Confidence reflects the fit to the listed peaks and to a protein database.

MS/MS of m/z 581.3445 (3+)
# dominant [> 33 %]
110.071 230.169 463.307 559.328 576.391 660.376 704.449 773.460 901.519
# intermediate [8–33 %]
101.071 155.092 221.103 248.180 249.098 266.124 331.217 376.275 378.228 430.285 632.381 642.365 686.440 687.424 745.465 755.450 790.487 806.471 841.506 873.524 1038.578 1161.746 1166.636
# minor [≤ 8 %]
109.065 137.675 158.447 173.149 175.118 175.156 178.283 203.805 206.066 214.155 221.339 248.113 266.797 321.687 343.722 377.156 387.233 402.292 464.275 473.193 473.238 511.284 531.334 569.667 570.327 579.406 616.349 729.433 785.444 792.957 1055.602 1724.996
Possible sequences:
* [+229.1629]-TVETLQHQLSK[+229.1629]: 99%
Intensity explained: 80% | Bonds covered: 10 of 10 | Order not shown by the fragments: none
Explained peaks:
- Q immonium, 101.071
- H immonium, 110.071
- cleaved tag, 230.169
- int. QH, 266.124
- b1, 331.217
- y4-H2O 2+, 343.722
- y1, 376.275
- a2, 402.292
- b2, 430.285
- y2, 463.307
- b7-NH3 2+, 511.284
- a3, 531.334
- b3, 559.328
- y3, 576.391
- a4, 632.381
- b4-H2O, 642.365
- b4, 660.376
- y4-H2O, 686.440
- y4-NH3, 687.424
- y4, 704.449
- a5, 745.465
- b5-H2O, 755.450
- b5, 773.460
- y5, 841.506
- a6, 873.524
- b6, 901.519
- b7, 1038.578
- b8, 1166.636

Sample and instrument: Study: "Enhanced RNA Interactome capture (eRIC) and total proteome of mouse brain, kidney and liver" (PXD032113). Organism: Mus musculus. Sample details: strain: C57BL/6J; genotype: wild type. Proteolysis was carried out with trypsin. The instrument was Orbitrap Fusion Lumos.